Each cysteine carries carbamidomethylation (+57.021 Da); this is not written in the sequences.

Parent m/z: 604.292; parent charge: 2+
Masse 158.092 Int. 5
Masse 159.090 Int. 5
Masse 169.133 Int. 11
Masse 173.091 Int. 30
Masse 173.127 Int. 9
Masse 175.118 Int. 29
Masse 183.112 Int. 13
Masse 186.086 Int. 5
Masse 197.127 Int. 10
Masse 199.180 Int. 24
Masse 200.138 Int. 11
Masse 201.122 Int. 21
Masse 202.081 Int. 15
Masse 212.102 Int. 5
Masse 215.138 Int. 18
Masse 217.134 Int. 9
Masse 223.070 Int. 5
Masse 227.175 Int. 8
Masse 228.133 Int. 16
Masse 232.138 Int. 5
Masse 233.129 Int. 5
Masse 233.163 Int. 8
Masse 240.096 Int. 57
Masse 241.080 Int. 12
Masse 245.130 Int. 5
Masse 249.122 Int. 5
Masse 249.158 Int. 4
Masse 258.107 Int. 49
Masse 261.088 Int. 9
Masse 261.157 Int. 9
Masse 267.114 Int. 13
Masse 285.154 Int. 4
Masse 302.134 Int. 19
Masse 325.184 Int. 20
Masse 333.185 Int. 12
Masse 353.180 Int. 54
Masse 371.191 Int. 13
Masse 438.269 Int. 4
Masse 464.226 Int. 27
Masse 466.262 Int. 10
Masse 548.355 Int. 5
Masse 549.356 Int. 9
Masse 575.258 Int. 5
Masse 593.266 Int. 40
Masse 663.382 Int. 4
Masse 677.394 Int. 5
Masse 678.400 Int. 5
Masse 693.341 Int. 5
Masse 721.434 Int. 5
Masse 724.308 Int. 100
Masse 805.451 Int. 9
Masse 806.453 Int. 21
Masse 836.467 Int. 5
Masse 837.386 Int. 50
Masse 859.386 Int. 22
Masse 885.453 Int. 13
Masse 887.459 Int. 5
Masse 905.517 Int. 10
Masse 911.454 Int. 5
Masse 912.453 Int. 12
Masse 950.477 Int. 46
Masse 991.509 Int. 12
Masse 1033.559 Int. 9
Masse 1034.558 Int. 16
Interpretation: EQLIMEMTGR [0.99]
Modifications: none
Formula: C49H86N14O17S2
Monoisotopic mass: 1206.5737 Da
Explained intensity: 56%
Bond coverage: 8 of 9
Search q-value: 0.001
Neutral mass: 1206.569 Da
Peak annotations:
158.092,y1-NH3
175.118,y1
199.180,int(LI-CO)
217.134,int(IM-CO)
227.175,int(LI)
232.138,y2
240.096,b2-H2O
241.080,b2-NH3
245.130,int(IM)
258.107,b2
261.088,int(ME)
333.185,y3
353.180,b3-H2O
371.191,b3
464.226,y4
466.262,b4-H2O
575.258,y5-H2O
593.266,y5
724.308,y6
837.386,y7
950.477,y8

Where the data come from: Protease for the digest: trypsin. Instrument: Q Exactive.